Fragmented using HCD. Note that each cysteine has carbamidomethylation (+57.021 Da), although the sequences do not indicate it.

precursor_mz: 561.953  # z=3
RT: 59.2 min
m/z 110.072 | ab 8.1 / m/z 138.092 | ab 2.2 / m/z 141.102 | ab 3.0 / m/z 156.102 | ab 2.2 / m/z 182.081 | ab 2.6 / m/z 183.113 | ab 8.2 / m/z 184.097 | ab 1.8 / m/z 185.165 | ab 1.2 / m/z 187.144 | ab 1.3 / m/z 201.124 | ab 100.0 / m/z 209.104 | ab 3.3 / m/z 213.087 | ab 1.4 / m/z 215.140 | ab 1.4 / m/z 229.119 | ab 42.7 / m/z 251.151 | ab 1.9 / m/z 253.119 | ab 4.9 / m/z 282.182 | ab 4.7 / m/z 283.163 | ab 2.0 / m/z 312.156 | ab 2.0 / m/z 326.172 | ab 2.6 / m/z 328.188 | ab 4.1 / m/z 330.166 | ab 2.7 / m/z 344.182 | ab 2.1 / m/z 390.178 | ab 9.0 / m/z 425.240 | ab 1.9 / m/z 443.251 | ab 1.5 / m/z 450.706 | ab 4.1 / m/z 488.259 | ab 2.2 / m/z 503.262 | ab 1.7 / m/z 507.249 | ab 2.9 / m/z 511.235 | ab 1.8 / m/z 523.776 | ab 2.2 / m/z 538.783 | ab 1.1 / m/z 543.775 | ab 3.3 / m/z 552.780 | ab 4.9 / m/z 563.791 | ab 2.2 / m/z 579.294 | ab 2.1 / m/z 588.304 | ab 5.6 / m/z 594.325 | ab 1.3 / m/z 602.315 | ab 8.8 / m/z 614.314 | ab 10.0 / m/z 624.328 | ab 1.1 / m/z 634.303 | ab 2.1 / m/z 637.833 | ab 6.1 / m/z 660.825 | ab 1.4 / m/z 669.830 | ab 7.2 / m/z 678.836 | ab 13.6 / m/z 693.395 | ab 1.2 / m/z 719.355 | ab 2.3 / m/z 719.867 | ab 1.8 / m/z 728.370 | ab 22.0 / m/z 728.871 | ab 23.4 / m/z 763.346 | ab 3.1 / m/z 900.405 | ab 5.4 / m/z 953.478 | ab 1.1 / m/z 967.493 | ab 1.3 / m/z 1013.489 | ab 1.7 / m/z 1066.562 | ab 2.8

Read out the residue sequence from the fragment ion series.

Precursor at m/z 561.953 and 3+, hence neutral mass 1682.837 Da.

y ions read from the C-terminal end; the starting point is water plus a proton (19.018):
y1 182.081: +163.063 = Y
y2 253.119: +71.038 = A
y3 390.178: +137.059 = H
y4 503.262: +113.084 = L/I
y5 634.303: +131.041 = M
y6 763.346: +129.043 = E
y7 900.405: +137.059 = H
y8 1013.489: +113.084 = L/I
Remaining mass between the last y ion and MH+: 670.36 = an unassigned stretch

b ladder, starting at 1.007 for a proton, read from the N-terminus:
b2 229.119: +228.112 = a mass that would fit D + L/I, or E + V, or M + P
b3 328.188: +99.069 = V

Given the precursor mass, the b ion at 328.188 and the y ion at 1013.489 break bonds that are 343.17 apart: an unassigned stretch

Combined: [gap 228.112]V[gap 343.17]LHEMLHAY. These steps give only the mass of each gap. Leu and Ile weigh the same, so both are written L.

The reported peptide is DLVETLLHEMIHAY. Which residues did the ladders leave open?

228.112 Da is DL, whose residues add up to 228.111.
343.17 Da is ETL, whose residues add up to 343.174.
Peptide mass: 1682.834 Da (calculated).

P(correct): 99%
Identified fragments: 201.124 a2, 229.119 b2, 728.871 y12 2+ isotope, 728.370 y12 2+, 678.836 y11 2+, 614.314 y10 2+, 390.178 y3, 110.072 immonium H, 669.830 y11-H2O 2+, 900.405 y7, 253.119 y2, 328.188 b3, 450.706 y7 2+, 209.104 int HA, 763.346 y6, 507.249 y8 2+, 330.166 int VET, 326.172 int ETL-H2O, 182.081 y1, 563.791 y9 2+, 634.303 y5, 344.182 int ETL, 312.156 int VET-H2O, 251.151 int LH, 511.235 int LHEM, 503.262 y4, 1013.489 y8, 443.251 int LVET, 215.140 int TL, 187.144 int TL-CO